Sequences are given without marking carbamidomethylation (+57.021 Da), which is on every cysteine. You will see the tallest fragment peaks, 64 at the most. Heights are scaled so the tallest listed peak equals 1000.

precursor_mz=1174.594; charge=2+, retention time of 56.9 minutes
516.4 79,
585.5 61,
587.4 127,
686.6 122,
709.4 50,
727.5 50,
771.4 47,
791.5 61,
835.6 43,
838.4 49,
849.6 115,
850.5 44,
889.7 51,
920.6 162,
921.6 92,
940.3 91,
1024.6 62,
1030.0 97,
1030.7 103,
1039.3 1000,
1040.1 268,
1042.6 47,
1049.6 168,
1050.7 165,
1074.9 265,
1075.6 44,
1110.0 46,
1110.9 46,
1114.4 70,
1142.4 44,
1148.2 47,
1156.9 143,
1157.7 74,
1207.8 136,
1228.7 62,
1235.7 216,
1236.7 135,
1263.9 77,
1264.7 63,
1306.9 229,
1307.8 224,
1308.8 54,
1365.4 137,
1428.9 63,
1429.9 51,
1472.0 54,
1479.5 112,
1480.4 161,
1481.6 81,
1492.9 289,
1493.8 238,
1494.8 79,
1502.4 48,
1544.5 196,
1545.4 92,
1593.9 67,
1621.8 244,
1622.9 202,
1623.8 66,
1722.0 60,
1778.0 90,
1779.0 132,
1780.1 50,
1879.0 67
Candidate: EAAPTTGVEGEAWEAYVALQKK
Confidence: 0.99
Chemical formula: C105H162N26O35
Calculated monoisotopic mass: 2347.1696 Da
Explained intensity: 60%
Bonds covered: 14 of 21
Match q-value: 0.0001
Protein match: Uncharacterized protein (Tb10.389.1710, Q389D7)
Taxon: Trypanosoma brucei
Measured neutral mass: 2347.173 Da
Residues the ladder does not order: E1-A2, P4-T5, G7-V8, G10-E11, L19-K22
Ions assigned:
1039.3: y19(2+)
1492.9: y13
1074.9: y20(2+)
1621.8: y14
1493.8: y13 iso1
1306.9: y11
1307.8: y11 iso1
1235.7: y10
1622.9: y14 iso1
1049.6: y9
920.6: y8
1236.7: y10 iso1
587.4: y5
686.6: y6
849.6: y7
921.6: y8 iso1
940.3: y17(2+)
1778.0: y16
516.4: y4
1879.0: y17
1428.9: b14
1024.6: b11-18
889.7: y16(2+)
1429.9: b14 iso1
709.4: b8-18
727.5: b8
838.4: b9-18
1042.6: b11
850.5: y7 iso1

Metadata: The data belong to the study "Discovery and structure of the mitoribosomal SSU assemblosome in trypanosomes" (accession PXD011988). Organism(s): Trypanosoma brucei brucei TREU927. Sample conditions: strain: TREU927; material: affinity-purified mitoribosomal small subunit assembly intermediate. Protein digestion was performed with trypsin. The instrument was LTQ Orbitrap Elite. Fragment masses are of low resolution, good to about 0.5 m/z.